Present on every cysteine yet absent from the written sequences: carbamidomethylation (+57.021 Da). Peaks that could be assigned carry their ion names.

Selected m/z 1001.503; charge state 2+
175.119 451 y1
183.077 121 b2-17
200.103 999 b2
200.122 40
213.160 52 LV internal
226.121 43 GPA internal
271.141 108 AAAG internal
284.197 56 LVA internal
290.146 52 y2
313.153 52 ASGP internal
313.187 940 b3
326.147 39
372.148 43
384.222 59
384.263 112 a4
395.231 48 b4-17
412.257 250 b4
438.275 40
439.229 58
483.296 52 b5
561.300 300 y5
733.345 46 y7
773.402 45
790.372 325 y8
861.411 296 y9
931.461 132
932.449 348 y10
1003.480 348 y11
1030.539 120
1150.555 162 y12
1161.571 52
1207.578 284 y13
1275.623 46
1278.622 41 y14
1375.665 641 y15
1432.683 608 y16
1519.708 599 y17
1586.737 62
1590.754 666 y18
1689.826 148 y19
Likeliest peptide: AQLVASGPAGFAAAGGDSAIDR
How sure: 99%
Other candidates: none close
Modifications: none
Monoisotopic mass: 2000.9916 Da
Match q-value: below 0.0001
Protein's organism: Paracoccus denitrificans

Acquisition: The sample derives from Paracoccus denitrificans PD1222. Conditions of this sample: strain: PD1222; material: cells; time: mid-exponential phase; extract: SDS lysate, tryptic peptides (SP3). Proteolysis: trypsin. MS used: Q Exactive.